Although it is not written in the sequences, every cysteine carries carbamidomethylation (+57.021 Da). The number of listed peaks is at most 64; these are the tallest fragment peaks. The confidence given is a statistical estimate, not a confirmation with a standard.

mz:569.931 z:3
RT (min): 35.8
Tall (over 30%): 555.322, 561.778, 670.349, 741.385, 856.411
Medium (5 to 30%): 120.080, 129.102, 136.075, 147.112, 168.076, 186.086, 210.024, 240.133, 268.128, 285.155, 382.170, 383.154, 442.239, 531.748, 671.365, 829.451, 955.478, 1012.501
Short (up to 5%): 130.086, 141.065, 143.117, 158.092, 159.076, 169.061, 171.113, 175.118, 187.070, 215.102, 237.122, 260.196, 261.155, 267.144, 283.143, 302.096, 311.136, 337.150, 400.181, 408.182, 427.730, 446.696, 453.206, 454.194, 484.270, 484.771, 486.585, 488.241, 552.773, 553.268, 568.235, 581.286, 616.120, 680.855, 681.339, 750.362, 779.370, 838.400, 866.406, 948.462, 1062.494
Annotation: 237.122 y2 +FA, 400.181 y3 +Y, 171.113 b2 +AV, 948.462 b9, 1062.494 b10 +N, 531.748 b10^2+, 581.286 b11^2+ +V, 143.117 a2, 120.080 immonium F, 136.075 immonium Y
Suggested sequence: AVQVHPDSNNVM[Oxidation]YFA [fairly confident, 90%]
PTMs: oxidation on M12
Formula: C75H110N20O24S
Monoisotopic mass: 1706.7723 Da
From protein: Protein argonaute-1 (alg-2, O16720)
Species: Caenorhabditis elegans
Measured neutral mass: 1706.771 Da
Order not fixed by the main ion series: A1-V2, Q3-N9, F14-A15

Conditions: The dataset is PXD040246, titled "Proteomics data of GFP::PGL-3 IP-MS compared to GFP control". In terms of species, the sample is from Caenorhabditis elegans. Experimental condition: material: embryos; treatment: heat stress (26 °C); extract: GFP-Trap immunoprecipitation. Cleaved with trypsin. Tandem mass spectra were obtained on Orbitrap Exploris 480 by means of HCD fragmentation.